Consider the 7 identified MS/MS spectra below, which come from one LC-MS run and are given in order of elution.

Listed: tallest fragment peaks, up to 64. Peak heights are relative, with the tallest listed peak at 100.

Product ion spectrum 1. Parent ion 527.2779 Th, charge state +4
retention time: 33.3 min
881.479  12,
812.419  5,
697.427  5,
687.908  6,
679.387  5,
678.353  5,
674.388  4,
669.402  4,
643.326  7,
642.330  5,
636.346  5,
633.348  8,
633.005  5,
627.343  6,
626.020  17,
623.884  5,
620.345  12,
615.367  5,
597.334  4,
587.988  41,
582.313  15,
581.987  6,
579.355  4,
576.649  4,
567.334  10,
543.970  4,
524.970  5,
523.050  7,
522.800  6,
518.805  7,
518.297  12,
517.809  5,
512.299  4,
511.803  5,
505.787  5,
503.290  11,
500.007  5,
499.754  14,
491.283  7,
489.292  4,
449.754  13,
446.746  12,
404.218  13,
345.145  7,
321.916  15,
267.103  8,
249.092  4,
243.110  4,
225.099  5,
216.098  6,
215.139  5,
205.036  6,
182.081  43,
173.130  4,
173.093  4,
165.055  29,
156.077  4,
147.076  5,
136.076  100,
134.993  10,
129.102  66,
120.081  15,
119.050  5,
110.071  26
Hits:
- RRNGAVTHIKIQNTGDYY | 90%
Elemental formula: C91H144N30O28 | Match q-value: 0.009 | Species: Homo sapiens | Precursor neutral mass: 2105.082 Da | Residues the ladder does not order: R1-H8, N13-D16
Interpreted peaks: Imm-H at 110.071; Imm-Y at 136.076; y1 at 182.081; int(NT) at 216.098; int(QN) at 243.110; y2 at 345.145; b8^2 at 446.746; b9^2 at 503.290; b10^2 at 567.334; b16^3 at 587.988; b11-17^2 at 615.367; b11^2 at 623.884; b12-17^2 at 679.387; b12^2 at 687.908; b16^2 at 881.479

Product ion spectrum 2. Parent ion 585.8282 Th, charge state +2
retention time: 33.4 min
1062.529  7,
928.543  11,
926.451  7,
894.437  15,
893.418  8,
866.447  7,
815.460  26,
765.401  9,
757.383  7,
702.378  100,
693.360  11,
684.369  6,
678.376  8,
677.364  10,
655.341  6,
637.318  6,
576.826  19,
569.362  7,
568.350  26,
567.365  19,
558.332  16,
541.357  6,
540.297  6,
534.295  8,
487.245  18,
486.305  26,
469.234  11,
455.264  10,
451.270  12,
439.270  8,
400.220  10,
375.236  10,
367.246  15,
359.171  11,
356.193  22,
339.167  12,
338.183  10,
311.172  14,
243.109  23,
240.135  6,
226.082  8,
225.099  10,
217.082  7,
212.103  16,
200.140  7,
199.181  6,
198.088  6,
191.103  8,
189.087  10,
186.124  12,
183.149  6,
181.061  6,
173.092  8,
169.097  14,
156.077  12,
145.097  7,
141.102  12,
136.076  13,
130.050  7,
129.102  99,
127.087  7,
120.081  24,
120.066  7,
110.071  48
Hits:
- QNIIPASTGAAK | 90%
Elemental formula: C50H87N15O17 | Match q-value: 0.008 | Precursor neutral mass: 1169.642 Da | Residues the ladder does not order: Q1-N2, P5-K12
Interpreted peaks: y1-18 at 129.102; y2-18 at 200.140; b2-18 at 225.099; b2-17 at 226.082; b2 at 243.109; b3-18 at 338.183; b3-17 at 339.167; b3 at 356.193; b4-18 at 451.270; precursor-18^2 at 576.826; y8-18 at 684.369; y8 at 702.378; y9 at 815.460; y10 at 928.543

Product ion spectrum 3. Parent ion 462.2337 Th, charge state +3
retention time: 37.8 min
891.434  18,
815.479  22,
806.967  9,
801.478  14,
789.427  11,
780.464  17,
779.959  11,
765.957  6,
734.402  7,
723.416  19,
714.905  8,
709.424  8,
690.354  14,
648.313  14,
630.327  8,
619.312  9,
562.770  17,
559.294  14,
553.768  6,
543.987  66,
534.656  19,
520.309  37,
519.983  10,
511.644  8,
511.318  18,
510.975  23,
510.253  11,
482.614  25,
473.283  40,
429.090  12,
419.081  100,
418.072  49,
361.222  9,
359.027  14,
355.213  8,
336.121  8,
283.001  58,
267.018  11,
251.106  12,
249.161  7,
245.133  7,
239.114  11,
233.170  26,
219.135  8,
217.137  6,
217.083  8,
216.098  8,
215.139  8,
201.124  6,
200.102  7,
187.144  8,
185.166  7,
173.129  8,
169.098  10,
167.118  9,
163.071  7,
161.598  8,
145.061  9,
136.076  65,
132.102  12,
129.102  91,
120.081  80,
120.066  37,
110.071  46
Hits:
- FLGDYVDRGKQS | 90%
Elemental formula: C61H93N17O20 | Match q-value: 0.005 | Precursor neutral mass: 1383.679 Da | Residues the ladder does not order: G3-Y5, D7-S12
Interpreted peaks: Imm-F at 120.081; Imm-Y at 136.076; y2-18 at 216.098; y2-17 at 217.083; y10-18^2 at 553.768; y10^2 at 562.770; y11^2 at 619.312; y6 at 690.354; y7 at 789.427

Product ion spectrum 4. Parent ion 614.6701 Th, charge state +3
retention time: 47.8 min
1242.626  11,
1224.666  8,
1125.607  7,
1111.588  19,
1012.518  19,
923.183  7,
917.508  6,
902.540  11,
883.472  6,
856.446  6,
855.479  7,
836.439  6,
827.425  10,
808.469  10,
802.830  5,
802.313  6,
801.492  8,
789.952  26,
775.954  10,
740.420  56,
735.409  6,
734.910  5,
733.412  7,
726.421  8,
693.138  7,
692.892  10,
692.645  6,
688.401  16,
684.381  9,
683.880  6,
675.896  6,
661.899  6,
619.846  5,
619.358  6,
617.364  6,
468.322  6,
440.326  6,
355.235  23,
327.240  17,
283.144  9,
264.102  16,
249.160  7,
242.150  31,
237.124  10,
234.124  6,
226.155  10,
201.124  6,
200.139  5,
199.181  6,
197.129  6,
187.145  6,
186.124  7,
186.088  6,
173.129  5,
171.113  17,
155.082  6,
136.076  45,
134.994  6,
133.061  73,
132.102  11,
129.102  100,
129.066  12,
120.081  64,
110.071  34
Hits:
- IGALIGKQEGRNIEVMN | 98%
Elemental formula: C78H136N24O25S | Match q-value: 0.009 | Species: Homo sapiens | Precursor neutral mass: 1840.988 Da | Residues the ladder does not order: I1-G2, G6-N12
Interpreted peaks: y1 at 133.061; b2 at 171.113; b3 at 242.150; y2 at 264.102; a4 at 327.240; b4 at 355.235; a5 at 440.326; b5 at 468.322; b12^2 at 619.358; b13^2 at 675.896; b14^2 at 740.420; b15^2 at 789.952; b16^2 at 855.479; y16-17^2 at 856.446

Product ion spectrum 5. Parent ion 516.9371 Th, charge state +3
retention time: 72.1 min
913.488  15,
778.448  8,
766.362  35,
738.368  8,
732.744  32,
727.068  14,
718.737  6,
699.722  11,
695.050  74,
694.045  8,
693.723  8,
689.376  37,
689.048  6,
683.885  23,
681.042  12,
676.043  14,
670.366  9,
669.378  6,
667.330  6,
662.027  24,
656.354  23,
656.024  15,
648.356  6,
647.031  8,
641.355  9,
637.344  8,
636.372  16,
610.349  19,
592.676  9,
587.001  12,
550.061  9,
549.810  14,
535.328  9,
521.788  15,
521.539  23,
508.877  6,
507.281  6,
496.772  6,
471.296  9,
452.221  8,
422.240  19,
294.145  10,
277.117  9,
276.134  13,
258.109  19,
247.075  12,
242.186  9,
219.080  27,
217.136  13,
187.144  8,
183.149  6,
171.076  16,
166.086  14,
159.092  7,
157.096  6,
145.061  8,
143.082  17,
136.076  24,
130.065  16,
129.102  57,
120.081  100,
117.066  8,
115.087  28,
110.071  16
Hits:
- GSGLHGWAFTLKQF | 99%
Elemental formula: C74H105N19O18 | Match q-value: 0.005 | Species: Homo sapiens | Precursor neutral mass: 1547.789 Da | Residues the ladder does not order: G1-S2, G3-H5, G6-A8
Interpreted peaks: Imm-H at 110.071; a2 at 117.066; Imm-F at 120.081; b2 at 145.061; Imm-W at 159.092; y1 at 166.086; y2-18 at 276.134; y2-17 at 277.117; y2 at 294.145; y3 at 422.240; b5 at 452.221; int(TLKQ) at 471.296; y4 at 535.328; y5 at 636.372; a8 at 738.368; b8 at 766.362

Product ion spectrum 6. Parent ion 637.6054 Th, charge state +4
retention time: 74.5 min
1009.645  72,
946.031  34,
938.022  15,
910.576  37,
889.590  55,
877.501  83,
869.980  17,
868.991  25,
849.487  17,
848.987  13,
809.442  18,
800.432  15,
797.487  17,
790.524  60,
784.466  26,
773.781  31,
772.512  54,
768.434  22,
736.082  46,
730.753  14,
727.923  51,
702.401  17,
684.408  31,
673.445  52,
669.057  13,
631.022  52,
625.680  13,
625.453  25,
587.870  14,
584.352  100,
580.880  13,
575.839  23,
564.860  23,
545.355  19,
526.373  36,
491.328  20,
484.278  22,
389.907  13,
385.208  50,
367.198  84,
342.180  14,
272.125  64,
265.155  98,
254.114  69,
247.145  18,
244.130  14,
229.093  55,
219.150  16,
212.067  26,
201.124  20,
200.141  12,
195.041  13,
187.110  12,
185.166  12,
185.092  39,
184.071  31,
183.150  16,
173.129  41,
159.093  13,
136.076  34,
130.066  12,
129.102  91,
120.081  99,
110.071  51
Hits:
- NNLTTLHGELSSLPSLRAIVARAN | 90%
Elemental formula: C109H187N35O35 | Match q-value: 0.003 | Species: Homo sapiens | Precursor neutral mass: 2546.392 Da | Residues the ladder does not order: T5-L6, S12-L13, P14-N24
Interpreted peaks: Imm-H at 110.071; b2-17 at 212.067; b2 at 229.093; b3 at 342.180; int(SSLP) at 385.208; y11^3 at 389.907; y11-17^2 at 575.839; y11^2 at 584.352; y18^3 at 631.022; y13^2 at 684.408; y20^3 at 702.401; y14^2 at 727.923; y21^3 at 736.082; y22^3 at 773.781; y15^2 at 784.466; y16^2 at 848.987; y16^2 isotope at 849.487; y17-17^2 at 868.991; y17^2 at 877.501; y18^2 at 946.031

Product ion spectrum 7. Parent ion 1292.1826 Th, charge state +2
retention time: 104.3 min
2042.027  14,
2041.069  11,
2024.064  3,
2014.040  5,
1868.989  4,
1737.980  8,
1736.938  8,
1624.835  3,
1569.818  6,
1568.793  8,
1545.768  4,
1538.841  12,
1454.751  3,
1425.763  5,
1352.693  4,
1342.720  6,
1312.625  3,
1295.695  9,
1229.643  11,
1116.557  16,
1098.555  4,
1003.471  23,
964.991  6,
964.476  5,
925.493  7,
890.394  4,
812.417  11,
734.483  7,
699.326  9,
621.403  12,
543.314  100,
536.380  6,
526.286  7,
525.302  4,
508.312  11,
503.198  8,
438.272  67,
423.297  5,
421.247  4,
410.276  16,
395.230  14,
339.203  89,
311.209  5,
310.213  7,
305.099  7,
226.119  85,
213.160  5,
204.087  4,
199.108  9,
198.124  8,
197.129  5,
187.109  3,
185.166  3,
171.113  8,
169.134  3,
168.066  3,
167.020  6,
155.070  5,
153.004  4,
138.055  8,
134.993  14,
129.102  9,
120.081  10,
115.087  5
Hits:
- (ac)-MMPTPVILLKEGTDSSQGIPQLVS | 90%
Elemental formula: C113H191N27O37S2 | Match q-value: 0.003 | Species: Homo sapiens | Precursor neutral mass: 2582.351 Da | Residues the ladder does not order: M1-M2, P3-T4, P5-V6, K10-E11, G12-D14, S15-G18, P20-S24
Interpreted peaks: y2-18 at 187.109; b2 at 305.099; int(PVI) at 310.213; int(IPQ) at 339.203; int(PTPV) at 395.230; int(PVIL) at 423.297; int(PQLV) at 438.272; b4 at 503.198; int(PTPVI) at 508.312; y5-18 at 525.302; y5-17 at 526.286; int(PVILL) at 536.380; y5 at 543.314; b6 at 699.326; b7 at 812.417; b8 at 925.493; b18^2 at 964.476; b11 at 1295.695; y15 at 1545.768; b14 at 1568.793; b19 at 2041.069

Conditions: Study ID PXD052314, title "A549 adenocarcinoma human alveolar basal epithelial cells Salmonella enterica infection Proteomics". Organisms in this study: Escherichia coli and Homo sapiens. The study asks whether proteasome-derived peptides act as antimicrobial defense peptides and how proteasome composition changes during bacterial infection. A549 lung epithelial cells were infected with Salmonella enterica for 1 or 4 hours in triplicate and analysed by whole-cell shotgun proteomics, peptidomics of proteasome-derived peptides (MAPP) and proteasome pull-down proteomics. A549 cells infected with Salmonella enterica; MAPP proteasome-peptide isolation, proteasome pull-down and whole-cell extract; trypsin digestion for shotgun; label-free LC-MS/MS on Orbitrap Exploris 480. Experimental condition: strain: A549; material: cells. Proteolytic digestion was not part of the sample preparation. Spectra were acquired by HCD fragmentation; the instrument was Orbitrap Exploris 480.